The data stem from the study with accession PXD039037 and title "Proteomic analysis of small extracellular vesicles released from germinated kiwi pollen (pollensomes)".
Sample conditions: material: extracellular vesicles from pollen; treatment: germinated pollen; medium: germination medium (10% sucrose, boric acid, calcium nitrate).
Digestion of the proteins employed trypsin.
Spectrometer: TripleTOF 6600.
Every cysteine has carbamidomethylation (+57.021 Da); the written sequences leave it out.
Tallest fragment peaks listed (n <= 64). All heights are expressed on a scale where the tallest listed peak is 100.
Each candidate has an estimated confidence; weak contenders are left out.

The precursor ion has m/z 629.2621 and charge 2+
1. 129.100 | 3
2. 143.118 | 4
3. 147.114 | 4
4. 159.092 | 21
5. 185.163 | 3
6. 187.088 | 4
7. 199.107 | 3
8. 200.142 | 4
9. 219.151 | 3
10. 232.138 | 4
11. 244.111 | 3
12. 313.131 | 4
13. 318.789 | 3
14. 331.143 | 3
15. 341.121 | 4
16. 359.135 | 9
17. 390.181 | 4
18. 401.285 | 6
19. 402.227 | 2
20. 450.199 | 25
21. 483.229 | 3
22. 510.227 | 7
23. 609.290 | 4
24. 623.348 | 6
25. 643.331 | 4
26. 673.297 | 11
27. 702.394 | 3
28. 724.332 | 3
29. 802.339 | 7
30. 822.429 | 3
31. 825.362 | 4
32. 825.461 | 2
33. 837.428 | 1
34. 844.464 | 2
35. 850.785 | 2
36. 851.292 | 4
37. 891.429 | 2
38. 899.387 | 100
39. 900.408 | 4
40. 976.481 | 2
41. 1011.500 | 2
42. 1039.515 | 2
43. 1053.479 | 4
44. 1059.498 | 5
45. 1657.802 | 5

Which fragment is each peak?
y_2 +GR 232.138 | y_4 +YD 510.227 | y_5 +Y 673.297 | y_6 +E 802.339 | y_7 +P 899.387 | y_7(2+) 450.199 | b_3 +DGW 359.135 | b_3-18 341.121 | a_3 331.143 | imm W 159.092

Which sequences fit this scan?
DGWPEYYDGR (99%)